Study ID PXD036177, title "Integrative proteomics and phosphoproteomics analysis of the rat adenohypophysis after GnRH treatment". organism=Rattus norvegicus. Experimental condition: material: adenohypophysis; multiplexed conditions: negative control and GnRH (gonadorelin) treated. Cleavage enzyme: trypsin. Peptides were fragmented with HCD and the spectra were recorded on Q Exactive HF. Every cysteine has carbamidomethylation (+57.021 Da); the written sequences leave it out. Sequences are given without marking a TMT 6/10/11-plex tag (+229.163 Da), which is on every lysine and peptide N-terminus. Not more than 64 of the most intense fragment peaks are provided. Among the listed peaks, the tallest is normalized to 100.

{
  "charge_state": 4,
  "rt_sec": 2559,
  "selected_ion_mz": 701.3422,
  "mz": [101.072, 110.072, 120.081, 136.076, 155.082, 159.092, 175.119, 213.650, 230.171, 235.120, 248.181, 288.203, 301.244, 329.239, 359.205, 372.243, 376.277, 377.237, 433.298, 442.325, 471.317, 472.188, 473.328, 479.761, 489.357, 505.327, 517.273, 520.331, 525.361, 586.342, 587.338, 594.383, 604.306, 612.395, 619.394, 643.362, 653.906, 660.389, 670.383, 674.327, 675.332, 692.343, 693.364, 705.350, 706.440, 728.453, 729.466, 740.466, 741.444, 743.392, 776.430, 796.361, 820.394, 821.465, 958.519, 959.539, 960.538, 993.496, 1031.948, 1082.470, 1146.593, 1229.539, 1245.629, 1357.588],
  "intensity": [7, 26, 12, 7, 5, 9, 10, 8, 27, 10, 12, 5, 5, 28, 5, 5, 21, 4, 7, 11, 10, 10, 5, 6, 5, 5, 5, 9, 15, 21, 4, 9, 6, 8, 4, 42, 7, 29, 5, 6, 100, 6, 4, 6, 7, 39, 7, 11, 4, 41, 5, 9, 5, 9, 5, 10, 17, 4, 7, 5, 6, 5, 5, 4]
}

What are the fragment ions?
y1 at 175.119, y3 at 359.205, y5 at 517.273, y6 at 604.306, y7 at 705.350, y8 at 820.394, y10 at 1082.470, y11 at 1229.539, y12 at 1357.588, y14^2 at 796.361, y19^2 at 1031.948, b1 at 329.239, b3 at 525.361, b4 at 612.395, b4-H2O at 594.383, a1 at 301.244, int. PGMAD at 472.188, imm(Q) at 101.072, imm(H) at 110.072, imm(F) at 120.081, whole tag at 230.171

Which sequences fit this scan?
{"VPVSQPGMADPHQFFDDTSSAPSR": "99%"}

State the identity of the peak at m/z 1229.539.
The ion observed at m/z 1229.539 is y11. It represents the last 11 residues (FFDDTSSAPSR), charge 1+.

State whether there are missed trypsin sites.
Missed sites: 0.